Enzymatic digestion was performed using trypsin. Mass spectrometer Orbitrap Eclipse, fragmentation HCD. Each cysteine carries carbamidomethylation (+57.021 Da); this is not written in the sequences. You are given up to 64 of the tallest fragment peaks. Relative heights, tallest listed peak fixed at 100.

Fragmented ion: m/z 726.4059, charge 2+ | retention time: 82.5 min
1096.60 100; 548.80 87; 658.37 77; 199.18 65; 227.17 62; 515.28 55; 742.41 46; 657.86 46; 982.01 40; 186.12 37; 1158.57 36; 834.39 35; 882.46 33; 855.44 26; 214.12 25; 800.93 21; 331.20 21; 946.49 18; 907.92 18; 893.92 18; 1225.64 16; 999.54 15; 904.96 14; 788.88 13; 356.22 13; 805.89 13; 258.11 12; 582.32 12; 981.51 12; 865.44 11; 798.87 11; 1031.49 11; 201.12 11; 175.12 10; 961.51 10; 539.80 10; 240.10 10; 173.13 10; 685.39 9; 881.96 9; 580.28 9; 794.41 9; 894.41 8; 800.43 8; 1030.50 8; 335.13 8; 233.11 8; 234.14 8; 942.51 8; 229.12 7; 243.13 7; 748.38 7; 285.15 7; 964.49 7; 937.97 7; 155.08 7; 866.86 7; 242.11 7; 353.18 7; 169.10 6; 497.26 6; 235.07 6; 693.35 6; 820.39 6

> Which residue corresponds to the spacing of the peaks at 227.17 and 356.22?
For a gap of 129.05, the match is glutamate (E), with residue mass 129.04.

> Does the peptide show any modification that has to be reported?
The answer is no.

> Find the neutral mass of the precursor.
Evaluating 2 × (m/z − 1.00728) gives 1450.797 Da.

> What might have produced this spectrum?
LLEPGSLGGIPSPSK
Match confidence: very high

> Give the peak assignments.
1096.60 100 y12; 548.80 87 y12++; 658.37 77 ?; 199.18 65 a2; 227.17 62 b2; 515.28 55 y5; 742.41 46 y8; 657.86 46 ?; 982.01 40 ?; 186.12 37 ?; 1158.57 36 ?; 834.39 35 ?; 882.46 33 ?; 855.44 26 ?; 214.12 25 ?; 800.93 21 ?; 331.20 21 y3; 946.49 18 ?; 907.92 18 ?; 893.92 18 ?; 1225.64 16 y13; 999.54 15 y11; 904.96 14 ?; 788.88 13 ?; 356.22 13 b3; 805.89 13 ?; 258.11 12 ?; 582.32 12 ?; 981.51 12 ?; 865.44 11 ?; 798.87 11 ?; 1031.49 11 ?; 201.12 11 internal SL; 175.12 10 ?; 961.51 10 ?; 539.80 10 y12-H2O++; 240.10 10 ?; 173.13 10 internal SL-CO; 685.39 9 ?; 881.96 9 ?; 580.28 9 ?; 794.41 9 ?; 894.41 8 ?; 800.43 8 ?; 1030.50 8 ?; 335.13 8 ?; 233.11 8 ?; 234.14 8 y2; 942.51 8 y10; 229.12 7 ?; 243.13 7 internal LE; 748.38 7 ?; 285.15 7 ?; 964.49 7 ?; 937.97 7 ?; 155.08 7 internal PG; 866.86 7 ?; 242.11 7 internal PGS; 353.18 7 ?; 169.10 6 ?; 497.26 6 y5-H2O; 235.07 6 ?; 693.35 6 ?; 820.39 6 ?

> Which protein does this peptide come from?
Mitochondrial import inner membrane translocase subunit TIM22 (Timm22, G3HTH2), residues 41 to 55.

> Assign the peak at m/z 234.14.
mz=234.14; ion=y2; description=the last 2 residues (SK), charge 1+

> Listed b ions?
b2 and b3.